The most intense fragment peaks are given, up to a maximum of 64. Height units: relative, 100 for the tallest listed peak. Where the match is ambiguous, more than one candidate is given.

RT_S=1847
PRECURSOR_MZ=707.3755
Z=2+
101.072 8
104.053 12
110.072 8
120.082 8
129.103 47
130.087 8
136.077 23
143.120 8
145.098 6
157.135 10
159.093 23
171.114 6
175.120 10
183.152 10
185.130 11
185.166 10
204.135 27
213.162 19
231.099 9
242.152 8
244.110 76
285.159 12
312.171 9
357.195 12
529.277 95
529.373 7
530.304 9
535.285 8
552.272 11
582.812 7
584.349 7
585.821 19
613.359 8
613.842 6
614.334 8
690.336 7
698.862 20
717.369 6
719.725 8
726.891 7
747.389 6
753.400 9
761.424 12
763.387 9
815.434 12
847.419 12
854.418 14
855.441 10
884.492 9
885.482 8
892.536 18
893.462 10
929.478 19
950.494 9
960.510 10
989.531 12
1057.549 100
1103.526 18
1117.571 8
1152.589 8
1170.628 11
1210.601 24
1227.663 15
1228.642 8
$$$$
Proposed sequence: WGLPIWRGEDGK
Conf.: 99%
Mods: none; Chemical formula: C66H96N18O17; Error: +11.6 ppm; Share of listed intensity explained: 54%; Source protein: Adenylyl-sulfate reductase (DEACI_0465, A0A8S0XAH9); Precursor neutral mass: 1412.736 Da
Labelled peaks: 204.135 y2 | 847.419 y7 | 960.510 y8 | 1057.549 y9 | 529.277 y9++ | 1170.628 y10 | 585.821 y10++ | 1227.663 y11 | 614.334 y11++ | 244.110 b2 | 357.195 b3 | 753.400 b6 | 1210.601 b10 | 129.103 y1-H2O | 130.087 y1-NH3 | 698.862 p-NH3++ | 143.120 internal GL-CO | 171.114 internal GL | 159.093 immonium W

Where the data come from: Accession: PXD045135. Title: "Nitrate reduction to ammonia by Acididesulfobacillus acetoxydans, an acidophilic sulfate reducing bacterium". Organism: Acididesulfobacillus acetoxydans. Conditions of this sample: strain: DSM 29876; material: cells; medium: anoxic basal medium with glycerol and yeast extract; time: mid-exponential phase; treatment: sulfate as electron acceptor (20 mM sulfate). Digest: trypsin. Fragmentation by HCD; spectra measured on Orbitrap Exploris 480.